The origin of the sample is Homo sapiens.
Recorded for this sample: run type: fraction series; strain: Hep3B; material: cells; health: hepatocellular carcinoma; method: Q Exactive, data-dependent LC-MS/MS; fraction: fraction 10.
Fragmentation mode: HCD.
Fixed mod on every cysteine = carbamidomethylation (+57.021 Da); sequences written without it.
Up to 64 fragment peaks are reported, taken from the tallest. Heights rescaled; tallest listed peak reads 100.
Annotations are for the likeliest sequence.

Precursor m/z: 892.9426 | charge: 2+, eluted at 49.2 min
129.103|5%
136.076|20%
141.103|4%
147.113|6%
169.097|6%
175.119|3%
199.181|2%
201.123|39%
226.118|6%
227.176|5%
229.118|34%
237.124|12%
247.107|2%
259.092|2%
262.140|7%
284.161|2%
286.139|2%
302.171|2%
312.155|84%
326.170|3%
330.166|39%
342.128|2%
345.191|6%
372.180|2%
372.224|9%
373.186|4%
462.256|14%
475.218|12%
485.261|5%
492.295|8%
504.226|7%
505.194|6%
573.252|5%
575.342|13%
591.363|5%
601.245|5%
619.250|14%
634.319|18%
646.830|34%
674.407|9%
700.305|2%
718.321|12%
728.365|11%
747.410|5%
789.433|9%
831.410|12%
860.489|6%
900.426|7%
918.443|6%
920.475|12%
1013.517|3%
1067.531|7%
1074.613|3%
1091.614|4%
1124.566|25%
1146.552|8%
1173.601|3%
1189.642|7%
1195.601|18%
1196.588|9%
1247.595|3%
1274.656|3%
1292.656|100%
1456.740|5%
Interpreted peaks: y1-H2O (129.10), Y immonium (136.08), internal PA-CO (141.10), y1 (147.11), internal PA (169.10), a2 (201.12), internal PAG (226.12), b2 (229.12), y2 (262.14), a3 (302.17), b3-H2O (312.16), b3 (330.17), internal PAGF (373.19), y4 (462.26), b4-H2O (475.22), internal PAGFM (504.23), y5 (575.34), internal PAGFMD (619.25), y12^2+ (646.83), y6 (674.41), y13^2+ (728.37), y7 (789.43), y8 (920.48), y10 (1124.57), y11 (1195.60), y12-H2O (1274.66), y12 (1292.66)
Ranked matches: {"DITYPAGFMDVISIDK": 0.99}
PTMs: none; Elemental formula: C81H125N17O26S; Precursor mass error: +0.2 ppm; Source protein: Small ribosomal subunit protein eS4, X isoform (RPS4X, P62701); Taxon: Homo sapiens; Precursor neutral mass: 1783.871 Da; Order taken from the database: D1-I2, G7-F8, S13-I14